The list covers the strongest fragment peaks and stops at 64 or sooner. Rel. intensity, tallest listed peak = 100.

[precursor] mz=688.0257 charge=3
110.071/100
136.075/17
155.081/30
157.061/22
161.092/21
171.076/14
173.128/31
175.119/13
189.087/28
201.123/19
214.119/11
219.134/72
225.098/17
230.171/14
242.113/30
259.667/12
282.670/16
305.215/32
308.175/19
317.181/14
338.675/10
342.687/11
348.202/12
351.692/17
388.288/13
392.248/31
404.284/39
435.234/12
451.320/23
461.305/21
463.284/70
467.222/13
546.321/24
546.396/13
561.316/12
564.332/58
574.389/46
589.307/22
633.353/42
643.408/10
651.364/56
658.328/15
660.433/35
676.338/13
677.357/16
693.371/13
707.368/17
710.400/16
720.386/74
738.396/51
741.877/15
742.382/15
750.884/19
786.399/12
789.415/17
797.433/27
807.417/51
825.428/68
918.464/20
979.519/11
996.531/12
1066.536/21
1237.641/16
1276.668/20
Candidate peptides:
1. [+304.2071]-SATSSSPGSPLHSLETSL, 75%
2. [+304.2071]-SATSSSPGSPIHSLETSL, 25%
Precursor neutral mass: 2061.055 Da
Annotated peaks (best match):
Imm-H: 110.071
int PG: 155.081
int TS-CO: 161.092
int TS-H2O: 171.076
int TS: 189.087
y2-H2O: 201.123
y2: 219.134
int HS: 225.098
int SPG: 242.113
intact tag: 305.215
int PLH: 348.202
b1: 392.248
int SPLH: 435.234
b2: 463.284
int HSLE: 467.222
b3-H2O: 546.321
b3: 564.332
int PGSPLH: 589.307
b4-H2O: 633.353
b4: 651.364
b12++: 707.368
a5: 710.400
b5-H2O: 720.386
b5: 738.396
b13-H2O++: 741.877
b13-H2O++ iso1: 742.382
b13++: 750.884
y7: 786.399
a6: 797.433
b6: 825.428
y9: 996.531
b9: 1066.536
y12: 1237.641
b11: 1276.668

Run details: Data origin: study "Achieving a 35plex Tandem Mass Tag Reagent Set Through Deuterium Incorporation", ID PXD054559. Sample organism: Homo sapiens. Sample details: material: cells. The digest was prepared with trypsin. Method used for fragmentation: HCD.